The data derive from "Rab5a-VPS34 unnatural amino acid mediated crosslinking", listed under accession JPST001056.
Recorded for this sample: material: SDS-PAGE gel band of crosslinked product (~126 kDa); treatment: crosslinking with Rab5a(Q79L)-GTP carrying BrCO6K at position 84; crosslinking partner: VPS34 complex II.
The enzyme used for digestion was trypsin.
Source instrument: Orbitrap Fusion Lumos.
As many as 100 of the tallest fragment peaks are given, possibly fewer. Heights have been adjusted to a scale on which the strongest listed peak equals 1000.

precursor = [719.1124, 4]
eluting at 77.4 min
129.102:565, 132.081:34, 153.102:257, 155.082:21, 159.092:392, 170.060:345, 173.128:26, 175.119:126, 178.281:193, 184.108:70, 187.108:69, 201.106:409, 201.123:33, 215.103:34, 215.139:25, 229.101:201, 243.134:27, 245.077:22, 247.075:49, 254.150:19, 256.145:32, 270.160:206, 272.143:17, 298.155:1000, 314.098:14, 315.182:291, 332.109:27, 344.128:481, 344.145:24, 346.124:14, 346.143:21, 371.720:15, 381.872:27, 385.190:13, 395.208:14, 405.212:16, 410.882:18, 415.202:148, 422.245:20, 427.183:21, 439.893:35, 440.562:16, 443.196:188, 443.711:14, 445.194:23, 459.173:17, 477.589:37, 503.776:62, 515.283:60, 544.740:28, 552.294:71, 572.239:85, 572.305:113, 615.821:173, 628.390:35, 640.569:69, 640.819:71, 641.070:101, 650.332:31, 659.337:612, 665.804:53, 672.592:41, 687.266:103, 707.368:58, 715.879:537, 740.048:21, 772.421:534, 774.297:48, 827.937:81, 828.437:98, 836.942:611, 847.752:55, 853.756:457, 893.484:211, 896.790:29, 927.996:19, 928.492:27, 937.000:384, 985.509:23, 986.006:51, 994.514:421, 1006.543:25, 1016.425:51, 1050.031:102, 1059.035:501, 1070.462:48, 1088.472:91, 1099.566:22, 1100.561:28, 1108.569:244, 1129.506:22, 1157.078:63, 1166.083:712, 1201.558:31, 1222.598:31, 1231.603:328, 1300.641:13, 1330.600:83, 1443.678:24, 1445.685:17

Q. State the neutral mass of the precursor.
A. 2872.420 Da, from (m/z − 1.00728) × 4.

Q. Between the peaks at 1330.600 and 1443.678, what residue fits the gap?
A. The distance between the peaks is 113.078, which fits the residue mass of leucine or isoleucine (L/I), 113.084.

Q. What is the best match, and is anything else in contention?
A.
* WKPMDVEDSLELLSSHYTNPTVRR, 0.99

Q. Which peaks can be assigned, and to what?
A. {"imm W": 159.092, "int. SL-CO": 173.128, "y(1)": 175.119, "int. DV-CO": 187.108, "int. PM-CO": 201.106, "int. SL": 201.123, "int. DV": 215.103, "int. LE-CO": 215.139, "int. PM": 229.101, "int. LE": 243.134, "int. ED": 245.077, "int. MD": 247.075, "b(4)++": 272.143, "b(2)-NH3": 298.155, "int. EDS-H2O": 314.098, "b(2)": 315.182, "int. EDS": 332.109, "int. PMD": 344.128, "int. DVE": 344.145, "int. MDV": 346.143, "y(6)++": 371.720, "y(9)+++": 381.872, "b(3)-NH3": 395.208, "y(10)+++": 410.882, "y(7)++": 422.245, "y(11)+++": 439.893, "int. PMDV": 443.196, "b(7)++": 443.711, "int. EDSL": 445.194, "int. DVED": 459.173, "y(12)+++": 477.589, "y(8)++": 503.776, "y(13)+++": 515.283, "b(9)++": 544.740, "int. PMDVE": 572.239, "y(9)++": 572.305, "y(10)++": 615.821, "y(5)": 628.390, "y(22)++++": 640.569, "y(22)++++ isotope": 640.819, "y(22)++++ 2nd isotope": 641.070, "y(11)-H2O++": 650.332, "y(11)++": 659.337, "b(11)++": 665.804, "y(23)++++": 672.592, "int. PMDVED": 687.266, "y(12)-NH3++": 707.368, "y(12)++": 715.879, "y(13)++": 772.421, "y(14)-H2O++": 827.937, "y(14)-NH3++": 828.437, "y(14)++": 836.942, "y(22)+++": 853.756, "y(15)++": 893.484, "y(16)-H2O++": 927.996, "y(16)-NH3++": 928.492, "y(16)++": 937.000, "y(17)-H2O++": 985.509, "y(17)-NH3++": 986.006, "y(17)++": 994.514, "y(8)": 1006.543, "y(18)-H2O++": 1050.031, "y(18)++": 1059.035, "b(9)-H2O": 1070.462, "b(9)": 1088.472, "y(19)-H2O++": 1099.566, "y(19)++": 1108.569, "y(20)-H2O++": 1157.078, "y(20)++": 1166.083, "b(10)": 1201.558, "y(21)++": 1231.603, "y(11)-NH3": 1300.641, "b(11)": 1330.600, "b(12)": 1443.678}